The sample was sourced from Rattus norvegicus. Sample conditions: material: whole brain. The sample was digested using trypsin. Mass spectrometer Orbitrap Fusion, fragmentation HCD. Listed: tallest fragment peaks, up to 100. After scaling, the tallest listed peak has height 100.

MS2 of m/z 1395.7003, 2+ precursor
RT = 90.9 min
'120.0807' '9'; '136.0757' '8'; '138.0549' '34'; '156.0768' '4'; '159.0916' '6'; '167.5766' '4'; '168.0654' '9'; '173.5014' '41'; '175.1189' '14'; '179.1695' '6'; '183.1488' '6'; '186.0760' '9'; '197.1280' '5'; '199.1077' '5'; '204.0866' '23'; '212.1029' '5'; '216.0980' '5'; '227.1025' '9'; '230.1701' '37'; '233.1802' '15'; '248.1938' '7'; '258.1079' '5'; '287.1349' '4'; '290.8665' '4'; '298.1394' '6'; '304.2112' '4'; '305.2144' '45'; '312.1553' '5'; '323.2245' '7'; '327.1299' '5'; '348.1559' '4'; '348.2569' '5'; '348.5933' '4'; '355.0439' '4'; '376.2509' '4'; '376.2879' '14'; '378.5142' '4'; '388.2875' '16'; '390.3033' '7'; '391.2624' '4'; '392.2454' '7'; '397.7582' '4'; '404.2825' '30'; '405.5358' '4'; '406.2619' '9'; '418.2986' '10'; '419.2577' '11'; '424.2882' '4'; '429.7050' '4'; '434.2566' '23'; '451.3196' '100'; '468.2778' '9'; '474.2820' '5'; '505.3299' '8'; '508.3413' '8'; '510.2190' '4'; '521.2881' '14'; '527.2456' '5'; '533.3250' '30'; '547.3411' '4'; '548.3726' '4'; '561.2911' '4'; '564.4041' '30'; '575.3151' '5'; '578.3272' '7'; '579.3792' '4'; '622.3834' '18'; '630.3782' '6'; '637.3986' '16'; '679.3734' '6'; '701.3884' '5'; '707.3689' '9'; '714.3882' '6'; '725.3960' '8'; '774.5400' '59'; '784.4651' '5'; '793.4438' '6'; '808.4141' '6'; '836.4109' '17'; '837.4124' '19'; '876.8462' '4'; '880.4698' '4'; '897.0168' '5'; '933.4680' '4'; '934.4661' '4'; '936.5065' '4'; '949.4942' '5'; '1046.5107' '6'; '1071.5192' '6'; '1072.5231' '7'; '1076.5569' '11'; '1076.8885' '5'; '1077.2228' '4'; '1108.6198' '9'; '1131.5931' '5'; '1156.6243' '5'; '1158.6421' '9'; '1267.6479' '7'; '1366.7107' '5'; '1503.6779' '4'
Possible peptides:
* (tmtpro)-ESWEPVNNGSGTSEDLFWK(tmtpro) - 90%
Modifications: a TMTpro tag on the N-terminus and a TMTpro tag on K19 | Monoisotopic mass: 2789.3794 Da | Precursor mass error: +2.4 ppm | Explained intensity: 26% | Cleavages seen: 8 of 18 | Organism: Rattus norvegicus | Precursor neutral mass: 2789.386 Da | Residues the ladder does not order: V6-L16
Annotation: [(451.3196, "y1"), (305.2144, "tag ion"), (434.2566, "b1"), (836.4109, "b4"), (637.3986, "y2"), (521.2881, "b2"), (120.0807, "imm F"), (707.3689, "b3"), (406.2619, "a1"), (808.4141, "a4"), (679.3734, "a3"), (159.0916, "imm W"), (784.4651, "y3"), (934.4661, "b5 isotope"), (933.4680, "b5")]